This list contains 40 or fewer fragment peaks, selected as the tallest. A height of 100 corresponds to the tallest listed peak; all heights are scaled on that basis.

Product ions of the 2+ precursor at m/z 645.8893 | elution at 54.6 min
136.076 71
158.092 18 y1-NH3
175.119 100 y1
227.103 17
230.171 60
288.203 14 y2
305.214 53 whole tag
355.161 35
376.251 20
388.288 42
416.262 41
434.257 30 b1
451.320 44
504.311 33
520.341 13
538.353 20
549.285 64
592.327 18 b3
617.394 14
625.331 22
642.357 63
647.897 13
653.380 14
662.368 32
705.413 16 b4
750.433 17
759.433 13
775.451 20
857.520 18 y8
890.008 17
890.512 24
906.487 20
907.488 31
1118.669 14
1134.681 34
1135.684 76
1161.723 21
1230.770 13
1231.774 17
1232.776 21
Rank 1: [+304.2071]-ESAIAQVIR
Probability correct: 95%
Elemental formula: C50[13C]7H100N14[15N]2O17
Calculated monoisotopic mass: 1289.7628 Da
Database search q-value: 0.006
Protein match: F17A17.37 protein (ATHA2-1, Q9SFB1)
Species: Arabidopsis thaliana
Order not fixed by the main ion series: S2-A3, A5-V7
Probable co-eluting peptide: [+304.2071]-EDLLSK[+304.2071]PEQIR (3+), giving 416.262 (y3), 549.285 (b2), 642.357 (y5), 662.368 (b3), 775.451 (b4)

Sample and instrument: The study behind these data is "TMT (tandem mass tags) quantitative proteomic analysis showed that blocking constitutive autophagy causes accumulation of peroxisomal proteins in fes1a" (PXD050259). Taxon: Arabidopsis thaliana. Recorded for this sample: material: seedlings; medium: MS solid medium. The protein sample was treated with trypsin for digestion. The measurements used Q Exactive HF as the mass spectrometer and HCD for fragmentation.